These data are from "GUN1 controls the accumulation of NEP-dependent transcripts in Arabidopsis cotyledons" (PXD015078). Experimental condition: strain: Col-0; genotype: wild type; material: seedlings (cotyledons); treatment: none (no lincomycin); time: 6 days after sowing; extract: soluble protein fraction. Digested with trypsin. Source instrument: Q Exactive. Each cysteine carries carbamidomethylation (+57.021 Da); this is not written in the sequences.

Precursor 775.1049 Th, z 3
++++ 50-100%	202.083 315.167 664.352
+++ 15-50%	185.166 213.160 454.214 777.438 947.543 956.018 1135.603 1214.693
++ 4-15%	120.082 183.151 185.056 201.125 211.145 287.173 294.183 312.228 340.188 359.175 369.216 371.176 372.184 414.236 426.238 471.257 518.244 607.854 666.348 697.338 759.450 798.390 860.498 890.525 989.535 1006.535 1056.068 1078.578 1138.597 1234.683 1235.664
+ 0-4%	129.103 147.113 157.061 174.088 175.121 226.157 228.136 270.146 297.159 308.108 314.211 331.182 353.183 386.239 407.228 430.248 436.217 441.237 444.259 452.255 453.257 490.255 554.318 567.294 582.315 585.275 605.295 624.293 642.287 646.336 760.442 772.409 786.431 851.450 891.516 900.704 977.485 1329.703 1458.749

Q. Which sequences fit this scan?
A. VLVTPLELEDPKETPLNLFR (firm)

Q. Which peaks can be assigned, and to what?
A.
120.08,immonium F
175.12,y1
185.17,a2
213.16,b2
312.23,b3
340.19,int. PLE
441.24,int. TPLE
582.32,int. PLELE
607.85,y10^2+
697.34,int. PLELED
759.45,y6
786.43,y13^2+
860.50,y7
956.02,y16^2+
989.54,y8
1006.54,y17^2+
1056.07,y18^2+
1214.69,y10
1329.70,y11
1458.75,y12